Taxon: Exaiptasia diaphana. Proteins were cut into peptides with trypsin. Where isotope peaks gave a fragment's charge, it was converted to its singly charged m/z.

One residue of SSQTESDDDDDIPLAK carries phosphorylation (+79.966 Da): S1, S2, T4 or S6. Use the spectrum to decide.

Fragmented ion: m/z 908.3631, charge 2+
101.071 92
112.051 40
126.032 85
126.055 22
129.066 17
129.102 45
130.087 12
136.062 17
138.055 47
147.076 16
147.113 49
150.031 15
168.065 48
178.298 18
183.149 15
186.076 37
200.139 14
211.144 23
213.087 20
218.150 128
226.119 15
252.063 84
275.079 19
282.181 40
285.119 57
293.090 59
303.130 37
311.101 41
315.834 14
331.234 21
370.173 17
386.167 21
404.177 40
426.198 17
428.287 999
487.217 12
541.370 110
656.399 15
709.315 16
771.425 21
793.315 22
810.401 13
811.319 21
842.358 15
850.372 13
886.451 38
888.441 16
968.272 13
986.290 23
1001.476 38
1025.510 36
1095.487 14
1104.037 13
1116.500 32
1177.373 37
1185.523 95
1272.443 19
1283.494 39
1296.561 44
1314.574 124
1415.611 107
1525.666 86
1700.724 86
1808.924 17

The peptide is SSQTES[Phospho]DDDDDIPLAK; the site is S6. A fit to b4 at 404.177 and y11 at 1283.494 is obtained with S6 and not with T4. b3 at 303.130, b4 at 404.177 and y11 at 1283.494 will fit S6 but will not fit S2. The signal assigned to b3 at 303.130, b4 at 404.177 and y11 at 1283.494 is compatible with S6 and not with S1.

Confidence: high
Peaks accounted for: y4 = 428.287; y2 = 218.150; y12-H3PO4 = 1314.574; y5 = 541.370; y13-H3PO4 = 1415.611; y11-H3PO4 = 1185.523; imm(Q) = 101.071; b3-H2O = 285.119; y1 = 147.113; y1-H2O = 129.102; internal PLA = 282.181; b4 = 404.177; y11 = 1283.494; y8 = 886.451; y9 = 1001.476; b11-H3PO4 = 1177.373; b3 = 303.130; y10 = 1116.500; internal IP = 211.144; b4-H2O = 386.167; y7 = 771.425; y3 = 331.234; a2 = 147.076; internal IP-CO = 183.149; y6 = 656.399; y2-H2O = 200.139; y1-NH3 = 130.087